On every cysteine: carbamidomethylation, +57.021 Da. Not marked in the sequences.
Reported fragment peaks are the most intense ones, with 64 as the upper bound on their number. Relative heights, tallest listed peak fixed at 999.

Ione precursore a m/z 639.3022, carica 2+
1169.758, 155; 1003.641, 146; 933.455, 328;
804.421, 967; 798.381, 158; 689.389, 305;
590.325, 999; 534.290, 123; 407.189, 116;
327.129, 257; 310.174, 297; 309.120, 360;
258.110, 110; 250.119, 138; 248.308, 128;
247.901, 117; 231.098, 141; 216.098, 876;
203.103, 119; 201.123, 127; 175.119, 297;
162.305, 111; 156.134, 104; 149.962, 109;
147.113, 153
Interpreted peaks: y1 +R (175.12); y5 (590.33); y6 +V (689.39); y7 +D (804.42); y8 +E (933.46); b3-H2O (327.13); internal SQ (216.10); internal QE (258.11)
Call: ESQEDVSNTIR (prob. 0.99)
Modified residues: none
Formula: C50H84N16O23
Calculated mass: 1276.5895 Da
Intensity explained: 61%
Protein: TraB domain-containing protein (CELE_F38A5.2, H2KZA2)
Residues: 169-179

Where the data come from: This sample is of Caenorhabditis elegans origin. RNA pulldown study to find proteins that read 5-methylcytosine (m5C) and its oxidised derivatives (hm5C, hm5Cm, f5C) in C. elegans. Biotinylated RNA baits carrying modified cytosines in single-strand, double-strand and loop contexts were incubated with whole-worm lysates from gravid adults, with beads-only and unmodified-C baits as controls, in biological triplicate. The peptides result from digestion with trypsin. Source instrument: Q Exactive. The peak lists were processed by MaxQuant, which moves fragments of known charge to their 1+ m/z.